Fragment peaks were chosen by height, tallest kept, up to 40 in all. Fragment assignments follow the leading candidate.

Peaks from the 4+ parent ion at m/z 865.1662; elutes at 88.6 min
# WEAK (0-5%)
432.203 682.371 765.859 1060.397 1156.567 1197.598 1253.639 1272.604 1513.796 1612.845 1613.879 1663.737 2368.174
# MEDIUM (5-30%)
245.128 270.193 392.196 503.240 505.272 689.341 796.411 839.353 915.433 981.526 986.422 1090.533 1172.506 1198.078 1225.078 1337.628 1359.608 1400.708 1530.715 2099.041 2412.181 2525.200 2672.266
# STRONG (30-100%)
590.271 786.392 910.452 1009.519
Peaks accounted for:
m/z 432.203: y3 +C(cam)PR
m/z 503.240: y4 +A
m/z 590.271: y5 +S
m/z 689.341: y6 +V
m/z 786.392: y7 +P
m/z 915.433: y8 +E
m/z 1359.608: y12
m/z 1225.078: y21 2+
m/z 270.193: b2 +RI
m/z 682.371: b5 +PWE
m/z 796.411: b6 +N
m/z 910.452: b7 +N
m/z 1009.519: b8 +V
m/z 505.272: b8 2+
m/z 1253.639: b10 +PF
m/z 1400.708: b11 +F
m/z 1513.796: b12 +L
m/z 1612.845: b13 +V
m/z 2099.041: b17
m/z 2412.181: b20 +PDT
m/z 2672.266: b22 +ME
m/z 1197.598: b20-H2O 2+
m/z 1198.078: b20-NH3 2+
m/z 2525.200: b21-H2O
m/z 981.526: a8
m/z 245.128: int. PF
m/z 392.196: int. PFF
Ranking: {"RIPWENNVPFFLVSFHDPDTMEPVSAC(cam)PR": "99%"}
Error: -0.8 ppm; Explained intensity: 85%; Bond coverage: 17 of 28; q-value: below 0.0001; Protein match: Glutamine synthetase (SMACR_05987, A0A8S8ZW67); Protein positions: 77-105; Taxon: Sordaria macrospora; Measured neutral mass: 3456.636 Da; Order not fixed by the main ion series: R1-I2, P3-E5, P9-F10, S14-D17, P18-T20, C27-R29

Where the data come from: The sample comes from Sordaria macrospora. Conditions of this sample: strain: R19027 (wild type); genotype: wild type; genome: PRJNA391581; material: mycelium; time: 7 days; medium: BMM liquid medium; method: trypsin digestion, pH 8. Proteins were digested with trypsin.